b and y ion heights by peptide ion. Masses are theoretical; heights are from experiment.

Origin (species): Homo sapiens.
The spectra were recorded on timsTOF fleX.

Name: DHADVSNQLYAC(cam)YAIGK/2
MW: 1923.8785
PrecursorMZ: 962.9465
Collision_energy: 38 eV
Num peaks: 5
538.226 44 b5
625.258 52 b6
980.443 100 b9
1186.593 46 y10
1537.638 78 b13

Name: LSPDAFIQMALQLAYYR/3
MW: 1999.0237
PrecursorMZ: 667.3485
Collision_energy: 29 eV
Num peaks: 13
501.246 36 y3
572.283 100 y4
628.826 72 y10++
631.309 47 b6
685.367 72 y5
685.368 46 y11++
744.393 7 b7
813.425 76 y6
872.451 57 b8
900.461 66 y15++
926.509 29 y7
997.547 21 y8
1128.587 52 y9

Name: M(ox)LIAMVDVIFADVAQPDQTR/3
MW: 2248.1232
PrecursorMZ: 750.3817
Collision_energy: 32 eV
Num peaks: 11
616.305 66 y5
624.304 100 y11++
675.357 60 b6
744.363 35 y6
815.401 67 y7
889.452 69 b8
914.469 58 y8
1002.536 69 b9
1029.496 58 y9
1100.533 27 y10
1247.601 22 y11

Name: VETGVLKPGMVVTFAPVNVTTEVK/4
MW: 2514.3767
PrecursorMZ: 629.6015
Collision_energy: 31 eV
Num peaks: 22
330.166 36 b3
387.187 24 b4
445.253 56 y8++
476.271 45 y4
486.256 41 b5
493.779 65 y9++
529.298 54 y10++
556.313 48 b11++
577.319 53 y5
599.340 7 b6
656.371 69 b13++
676.388 26 y6
727.435 33 b7
765.423 34 b15++
790.430 100 y7
863.484 24 b17++
889.499 40 y8
986.552 33 y9
1012.550 37 b10
1057.589 9 y10
1204.657 38 y11
1210.686 22 b12

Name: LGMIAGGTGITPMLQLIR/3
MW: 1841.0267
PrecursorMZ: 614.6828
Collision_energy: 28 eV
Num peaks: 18
387.239 54 y6++
401.287 62 y3
415.237 33 b4
435.765 81 y7++
486.274 51 b5
486.289 64 y8++
529.346 55 y4
543.296 42 b6
642.430 56 y5
701.365 47 b8
714.406 24 y14++
758.387 62 b9
773.470 51 y6
870.523 100 y7
871.471 76 b10
971.571 73 y8
972.518 30 b11
1356.767 54 y13

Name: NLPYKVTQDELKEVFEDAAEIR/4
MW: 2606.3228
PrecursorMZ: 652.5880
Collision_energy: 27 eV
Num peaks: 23
417.246 66 y3
488.250 76 b4
488.283 71 y4
559.320 11 y5
589.788 70 y10++
653.836 48 y11++
674.347 44 y6
710.378 76 y12++
715.414 37 b6
774.899 43 y13++
803.389 62 y7
829.443 85 b14++
832.412 51 y14++
896.442 35 y15++
902.978 67 b15++
946.965 100 y16++
950.458 11 y8
967.499 85 b16++
996.500 63 y17++
1025.012 50 b17++
1049.526 43 y9
1060.547 11 y18++
1142.079 70 y19++

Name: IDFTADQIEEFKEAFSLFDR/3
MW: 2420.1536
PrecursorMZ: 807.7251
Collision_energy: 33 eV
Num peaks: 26
229.118 56 b2
376.187 37 b3
477.234 20 b4
492.743 59 y8++
548.271 21 b5
550.298 23 y4
556.790 68 y9++
630.325 61 y10++
637.330 31 y5
663.298 19 b6
759.367 42 y12++
783.870 54 b13++
784.399 51 y6
791.357 42 b7
819.388 45 b14++
855.436 59 y7
879.938 55 y14++
904.441 23 b8
937.452 71 y15++
972.971 88 y16++
984.479 28 y8
1023.494 33 y17++
1033.484 7 b9
1097.029 34 y18++
1112.573 9 y9
1154.542 100 y19++

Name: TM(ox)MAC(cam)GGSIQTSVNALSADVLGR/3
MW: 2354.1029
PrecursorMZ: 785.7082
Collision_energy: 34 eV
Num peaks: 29
232.140 7 y2
380.131 27 b3
415.740 73 y8++
444.293 29 y4
451.168 23 b4
508.280 43 y10++
559.320 48 y5
611.199 41 b5
630.357 93 y6
651.854 54 y13++
668.220 41 b6
717.389 100 y7
725.242 29 b7
772.426 43 y15++
812.274 5 b8
830.473 49 y8
844.452 26 y17++
872.963 46 y18++
901.510 55 y9
925.358 45 b9
988.497 46 y20++
1015.553 57 y10
1053.416 29 b10
1114.621 33 y11
1154.464 23 b11
1201.654 32 y12
1241.496 5 b12
1302.701 38 y13
1340.564 21 b13

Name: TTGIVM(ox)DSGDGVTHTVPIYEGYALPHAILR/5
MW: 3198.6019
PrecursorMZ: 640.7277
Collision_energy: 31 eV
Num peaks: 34
305.195 35 y5++
353.722 43 y6++
373.208 22 b4
401.287 21 y3
445.782 34 y8++
472.277 90 b5
472.324 37 y4
527.314 52 y9++
555.825 100 y10++
609.383 49 y5
619.312 37 b6
620.346 47 y11++
701.878 65 y12++
706.436 64 y6
734.339 22 b7
744.835 43 b15++
794.370 53 b16++
806.946 15 y14++
819.520 54 y7
821.371 29 b8
856.480 29 y15++
890.557 19 y8
899.438 49 b18++
907.004 27 y16++
975.533 28 y17++
980.970 27 b19++
993.419 21 b10
1050.441 28 b11
1053.620 16 y9
1110.642 33 y10
1149.509 5 b12
1239.684 21 y11
1402.748 5 y12
1587.732 10 b16

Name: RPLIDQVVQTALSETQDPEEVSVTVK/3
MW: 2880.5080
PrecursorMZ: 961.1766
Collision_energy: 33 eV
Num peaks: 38
347.229 17 y3
446.297 22 y4
494.271 52 y9++
525.309 21 b9++
533.329 24 y5
611.351 25 b11++
615.814 8 y11++
632.398 16 y6
666.338 7 y12++
667.893 17 b12++
711.409 24 b13++
730.859 18 y13++
761.440 12 y7
774.375 24 y14++
775.930 26 b14++
822.483 26 b7
826.454 20 b15++
830.917 18 y15++
866.436 34 y16++
890.483 22 y8
890.484 23 b16++
921.552 17 b8
947.997 100 b17++
987.536 18 y9
1049.610 7 b9
1061.045 14 b19++
1102.563 31 y10
1125.566 24 b20++
1150.658 16 b10
1175.100 35 b21++
1218.616 18 b22++
1221.695 19 b11
1230.621 7 y11
1268.151 27 b23++
1318.674 17 b24++
1331.669 8 y12
1334.779 7 b12
1368.208 22 b25++

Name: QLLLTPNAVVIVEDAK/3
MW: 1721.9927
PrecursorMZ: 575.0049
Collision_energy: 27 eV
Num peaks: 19
333.177 26 y3
355.234 53 b3
387.224 95 y7++
436.758 75 y8++
462.219 40 y4
468.318 54 b4
561.288 59 y5
569.366 69 b5
577.824 81 y11++
628.348 48 y12++
666.419 18 b6
674.372 100 y6
773.440 99 y7
780.461 83 b7
851.499 78 b8
872.509 52 y8
943.546 40 y9
950.567 56 b9
1057.589 62 y10

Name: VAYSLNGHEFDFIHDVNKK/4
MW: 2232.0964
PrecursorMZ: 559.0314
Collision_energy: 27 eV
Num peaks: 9
370.706 100 y6++
389.251 85 y3
488.319 39 y4
603.346 57 y5
740.405 30 y6
793.392 82 y13++
850.413 82 y14++
950.471 83 y16++
1000.557 41 y8